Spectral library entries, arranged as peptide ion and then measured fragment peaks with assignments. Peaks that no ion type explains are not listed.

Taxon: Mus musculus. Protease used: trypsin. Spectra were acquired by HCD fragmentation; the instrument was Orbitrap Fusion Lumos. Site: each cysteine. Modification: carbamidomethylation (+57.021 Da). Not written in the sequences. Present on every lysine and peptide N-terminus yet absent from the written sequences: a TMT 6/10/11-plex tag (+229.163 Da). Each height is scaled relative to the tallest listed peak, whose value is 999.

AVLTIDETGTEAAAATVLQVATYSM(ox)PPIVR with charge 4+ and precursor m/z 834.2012
<peaks>
842.518 999 = b6+,
581.377 943 = y5+,
614.407 849 = b4+,
971.561 767 = b7+,
1086.595 656 = y10-CH4SO+,
727.492 598 = b5+,
513.360 446 = b3+,
1015.558 438 = y9-CH4SO+,
1150.593 394 = y10+,
1079.555 377 = y9+,
815.444 374 = y7+,
1185.662 340 = y11-CH4SO+,
914.509 317 = y8-CH4SO+,
751.446 306 = y7-CH4SO+,
1072.609 294 = b8+,
596.397 281 = b4-H2O+,
400.276 254 = b2+,
1313.722 242 = y12-CH4SO+,
978.508 228 = y8+,
709.481 210 = b5-H2O+,
1426.807 209 = y13-CH4SO+,
245.076 194 = DE internal,
564.351 183 = y5-NH3+,
1129.631 176 = b9+,
242.149 165 = LQ internal,
1249.662 163 = y11+,
175.119 144 = y1+,
728.412 141 = y6+,
1377.719 134 = y12+,
664.414 127 = y6-CH4SO+,
301.207 127 = b1+,
230.170 122 = cleaved tag,
484.324 107 = y4+,
213.087 105 = ET-H2O internal,
136.075 104 = imm Y,
291.192 96 = y5++,
229.118 88 = ID internal,
1490.803 88 = y13+,
943.566 83 = a7+,
1212.666 80 = b10-H2O+,
330.166 77 = TID internal,
341.218 75 = VLQ internal,
1132.581 73 = y10-H2O+,
1054.597 72 = b8-H2O+,
274.187 71 = y2+,
159.076 67 = TG internal,
1359.719 66 = b11+,
201.123 64 = TV internal,
231.097 61 = ET internal,
699.496 58 = a5+,
407.265 57 = PPIV internal,
308.197 55 = PPI internal,
372.281 54 = a2+
</peaks>
ID confidence: very high, 99%